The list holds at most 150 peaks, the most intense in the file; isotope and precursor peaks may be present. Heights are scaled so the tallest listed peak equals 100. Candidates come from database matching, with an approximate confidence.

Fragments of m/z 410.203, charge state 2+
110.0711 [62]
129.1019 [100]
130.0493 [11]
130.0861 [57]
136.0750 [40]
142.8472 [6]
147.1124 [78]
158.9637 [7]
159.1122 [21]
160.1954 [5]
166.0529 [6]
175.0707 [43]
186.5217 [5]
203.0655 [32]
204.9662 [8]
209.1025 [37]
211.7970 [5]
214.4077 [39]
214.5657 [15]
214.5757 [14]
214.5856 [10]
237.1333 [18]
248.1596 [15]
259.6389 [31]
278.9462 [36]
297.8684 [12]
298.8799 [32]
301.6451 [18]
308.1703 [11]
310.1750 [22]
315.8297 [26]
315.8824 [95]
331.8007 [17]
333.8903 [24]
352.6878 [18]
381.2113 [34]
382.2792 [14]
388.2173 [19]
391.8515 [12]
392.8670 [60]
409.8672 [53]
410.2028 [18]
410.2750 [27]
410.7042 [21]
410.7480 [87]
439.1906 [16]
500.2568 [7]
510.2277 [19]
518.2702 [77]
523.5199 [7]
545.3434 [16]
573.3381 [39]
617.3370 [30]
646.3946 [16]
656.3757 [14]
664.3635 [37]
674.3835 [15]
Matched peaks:
110.0711 imm H
129.1019 y(1)-H2O
130.0861 y(1)-NH3
136.0750 imm Y
147.1124 y(1)
175.0707 a(2)
203.0655 b(2)
259.6389 y(4)(2+)
308.1703 int(VHA)
310.1750 y(2)
352.6878 y(6)(2+)
381.2113 y(3)
410.2028 precursor(2+)
439.1906 b(4)
500.2568 y(4)-H2O
510.2277 b(5)
518.2702 y(4)
617.3370 y(5)
Putative peptide: N(+0.98)SVHAYK (secure)
Modifications: deamidation on N1
Explained intensity: 43%
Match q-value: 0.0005
Order not fixed by the main ion series: none

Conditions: Protein cleavage by trypsin. What were the spectra measured on? Q Exactive HF-X. Where isotope peaks gave a fragment's charge, it was converted to its singly charged m/z.